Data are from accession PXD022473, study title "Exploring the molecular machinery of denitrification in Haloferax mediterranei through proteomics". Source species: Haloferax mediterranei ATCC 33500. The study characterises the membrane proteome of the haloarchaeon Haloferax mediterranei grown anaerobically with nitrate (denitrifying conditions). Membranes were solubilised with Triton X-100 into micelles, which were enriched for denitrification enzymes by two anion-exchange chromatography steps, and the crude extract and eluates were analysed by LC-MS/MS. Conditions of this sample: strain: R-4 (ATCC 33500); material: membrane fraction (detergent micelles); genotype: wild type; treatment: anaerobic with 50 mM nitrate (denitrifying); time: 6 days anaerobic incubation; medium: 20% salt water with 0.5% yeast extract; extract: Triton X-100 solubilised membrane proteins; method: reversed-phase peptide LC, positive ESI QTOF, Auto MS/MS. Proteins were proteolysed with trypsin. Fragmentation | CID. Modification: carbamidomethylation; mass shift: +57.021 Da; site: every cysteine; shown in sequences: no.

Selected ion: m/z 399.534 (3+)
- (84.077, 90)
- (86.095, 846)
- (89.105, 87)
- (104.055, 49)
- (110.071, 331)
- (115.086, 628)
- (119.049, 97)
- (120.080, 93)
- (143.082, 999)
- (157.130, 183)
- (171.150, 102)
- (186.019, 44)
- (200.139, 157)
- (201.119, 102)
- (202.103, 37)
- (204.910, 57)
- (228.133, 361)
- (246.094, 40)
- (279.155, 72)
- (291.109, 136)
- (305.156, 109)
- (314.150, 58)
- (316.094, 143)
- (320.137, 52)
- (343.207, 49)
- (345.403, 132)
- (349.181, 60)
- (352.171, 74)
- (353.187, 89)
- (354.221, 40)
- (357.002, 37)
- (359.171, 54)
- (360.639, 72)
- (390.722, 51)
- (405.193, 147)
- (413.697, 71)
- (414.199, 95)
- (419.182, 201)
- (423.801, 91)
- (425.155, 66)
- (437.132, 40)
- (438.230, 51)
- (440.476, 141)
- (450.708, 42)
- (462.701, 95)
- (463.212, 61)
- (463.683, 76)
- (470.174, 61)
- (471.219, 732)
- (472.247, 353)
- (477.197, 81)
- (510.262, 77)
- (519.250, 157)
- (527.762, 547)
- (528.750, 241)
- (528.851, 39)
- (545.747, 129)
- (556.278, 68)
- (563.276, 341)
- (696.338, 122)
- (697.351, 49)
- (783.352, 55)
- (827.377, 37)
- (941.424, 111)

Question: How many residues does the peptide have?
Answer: The peptide is 11 residues long.

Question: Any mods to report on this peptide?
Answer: No modifications to list.

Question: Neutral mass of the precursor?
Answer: The m/z less the proton mass (1.00728), all multiplied by 3, is 1195.580 Da.

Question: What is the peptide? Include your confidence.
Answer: AALNMSHEAPR, 99%

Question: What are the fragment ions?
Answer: y_3 at 343.21, y_4 at 472.25, y_5++ at 305.16, y_6 at 696.34, y_7 at 827.38, y_7++ at 414.20, y_8 at 941.42, y_8++ at 471.22, y_9++ at 527.76, y_9+++ at 352.17, y_10++ at 563.28, b_2 at 143.08, b_9++ at 463.21, y_7-H2O++ at 405.19, y_8-NH3++ at 462.70, y_9-NH3++ at 519.25, b_4-NH3 at 353.19, b_8-NH3++ at 419.18, a_2 at 115.09, internal LN-CO at 200.14, internal LN at 228.13, internal LNM at 359.17, Imm-L/I at 86.10, Imm-M at 104.06, Imm-H at 110.07